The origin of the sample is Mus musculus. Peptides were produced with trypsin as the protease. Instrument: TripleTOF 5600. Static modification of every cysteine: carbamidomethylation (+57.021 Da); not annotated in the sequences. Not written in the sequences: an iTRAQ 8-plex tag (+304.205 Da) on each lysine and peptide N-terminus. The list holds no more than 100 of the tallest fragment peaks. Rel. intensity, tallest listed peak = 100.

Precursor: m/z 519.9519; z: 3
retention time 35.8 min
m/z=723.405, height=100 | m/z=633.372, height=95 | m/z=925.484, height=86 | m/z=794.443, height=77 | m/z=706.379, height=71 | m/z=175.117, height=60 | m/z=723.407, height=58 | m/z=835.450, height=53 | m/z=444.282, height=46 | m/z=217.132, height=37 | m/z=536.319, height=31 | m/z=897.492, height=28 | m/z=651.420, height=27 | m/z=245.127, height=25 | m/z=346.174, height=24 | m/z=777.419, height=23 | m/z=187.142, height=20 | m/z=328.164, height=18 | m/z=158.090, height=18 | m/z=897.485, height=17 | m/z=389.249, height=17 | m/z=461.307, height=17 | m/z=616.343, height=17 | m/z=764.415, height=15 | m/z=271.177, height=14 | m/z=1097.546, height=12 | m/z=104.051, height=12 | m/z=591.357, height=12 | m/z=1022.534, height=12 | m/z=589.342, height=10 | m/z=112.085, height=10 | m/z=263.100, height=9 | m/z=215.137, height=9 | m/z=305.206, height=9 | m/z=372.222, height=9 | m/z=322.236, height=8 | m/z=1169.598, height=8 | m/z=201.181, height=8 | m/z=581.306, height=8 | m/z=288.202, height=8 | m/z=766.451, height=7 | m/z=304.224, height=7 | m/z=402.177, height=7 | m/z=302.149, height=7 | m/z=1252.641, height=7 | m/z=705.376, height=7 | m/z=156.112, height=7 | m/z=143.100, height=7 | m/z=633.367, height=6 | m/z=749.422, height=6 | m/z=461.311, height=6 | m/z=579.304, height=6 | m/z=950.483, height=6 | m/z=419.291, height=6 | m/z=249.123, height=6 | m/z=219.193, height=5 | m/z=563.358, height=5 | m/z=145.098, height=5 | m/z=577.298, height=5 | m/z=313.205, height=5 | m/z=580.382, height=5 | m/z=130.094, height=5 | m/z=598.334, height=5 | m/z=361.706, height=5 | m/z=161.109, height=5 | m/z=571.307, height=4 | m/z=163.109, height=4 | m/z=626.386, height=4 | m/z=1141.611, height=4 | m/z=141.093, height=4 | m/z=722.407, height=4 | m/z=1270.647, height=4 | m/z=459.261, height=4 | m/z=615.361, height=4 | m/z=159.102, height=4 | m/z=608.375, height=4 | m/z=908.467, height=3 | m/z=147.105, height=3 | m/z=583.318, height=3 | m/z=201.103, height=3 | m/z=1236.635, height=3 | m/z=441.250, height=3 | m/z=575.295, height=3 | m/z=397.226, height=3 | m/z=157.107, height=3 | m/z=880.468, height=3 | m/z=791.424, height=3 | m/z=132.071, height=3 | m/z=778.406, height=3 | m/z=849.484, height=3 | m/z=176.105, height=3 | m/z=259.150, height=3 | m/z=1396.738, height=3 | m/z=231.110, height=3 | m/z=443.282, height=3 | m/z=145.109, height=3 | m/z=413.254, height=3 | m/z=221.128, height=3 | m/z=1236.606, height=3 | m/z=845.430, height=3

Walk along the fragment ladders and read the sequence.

The 3+ precursor ion, m/z 519.9519, has neutral mass 1556.834 Da.

y ladder, starting at 19.018 for water plus a proton, read from the C-terminus:
y1 175.117: +156.099 = R
y2 288.202: +113.085 = L/I
y3 389.249: +101.047 = T
y4 536.319: +147.070 = F
y5 633.372: +97.053 = P
y6 764.415: +131.043 = M
y7 835.450: +71.035 = A
y8 950.483: +115.033 = D
y9 1097.546: +147.063 = F
Taking the last y ion from MH+ leaves 460.30 = R with the terminal +304.21

We read the b series from the N-terminus, starting from a proton (1.007):
b1 461.311: +460.304 = R with the terminal +304.21
b2 608.375: +147.064 = F
b3 723.407: +115.032 = D
b4 794.443: +71.036 = A
b5 925.484: +131.041 = M
b6 1022.534: +97.050 = P
b7 1169.598: +147.064 = F
b8 1270.647: +101.049 = T
Going from the last b ion to the whole peptide (MH+ minus water): 269.18 = a gap that may be L/I + R (this step gives no order)

Record: peptide RFDAMPFTLR, matched; mass 1556.844 Da, calculated. Telling L from I takes more than these masses.

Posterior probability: 99%
Identified fragments:
175.117 → y1
288.202 → y2
389.249 → y3
536.319 → y4
633.372 → y5
764.415 → y6
835.450 → y7
950.483 → y8
1097.546 → y9
461.311 → b1
608.375 → b2
723.407 → b3
794.443 → b4
925.484 → b5
1022.534 → b6
1169.598 → b7
1270.647 → b8
157.107 → y1-H2O
158.090 → y1-NH3
271.177 → y2-NH3
372.222 → y3-NH3
615.361 → y5-H2O
616.343 → y5-NH3
591.357 → b2-NH3
706.379 → b3-NH3
777.419 → b4-NH3
908.467 → b5-NH3
1252.641 → b8-H2O
580.382 → a2
766.451 → a4
897.485 → a5
1141.611 → a7
187.142 → internal TL-CO
215.137 → internal TL
217.132 → internal PF-CO
221.128 → internal FT-CO
231.110 → internal FT-H2O
245.127 → internal PF
249.123 → internal FT
263.100 → internal FD
328.164 → internal PFT-H2O
346.174 → internal PFT
459.261 → internal PFTL
104.051 → immonium M